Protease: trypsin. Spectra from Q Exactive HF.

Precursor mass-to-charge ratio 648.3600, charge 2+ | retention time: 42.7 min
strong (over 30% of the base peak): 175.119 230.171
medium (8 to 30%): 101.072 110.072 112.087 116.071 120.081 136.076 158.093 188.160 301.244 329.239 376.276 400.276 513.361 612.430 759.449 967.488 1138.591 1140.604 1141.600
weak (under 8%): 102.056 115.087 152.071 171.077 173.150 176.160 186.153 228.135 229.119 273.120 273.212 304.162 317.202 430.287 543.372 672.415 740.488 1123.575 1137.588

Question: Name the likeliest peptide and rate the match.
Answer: (tmt)-SLLESAYQR
P(correct): 0.85

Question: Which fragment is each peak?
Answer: y1+ +R (175.119); b1+ +(tmt)-S (317.202); b2+ +L (430.287); b3+ +L (543.372); b4+ +E (672.415); b5+ +S (759.449); y1-NH3+ (158.093); immonium Q (101.072); immonium E (102.056); immonium R-NH3 (112.087); immonium Y (136.076); whole tag (230.171)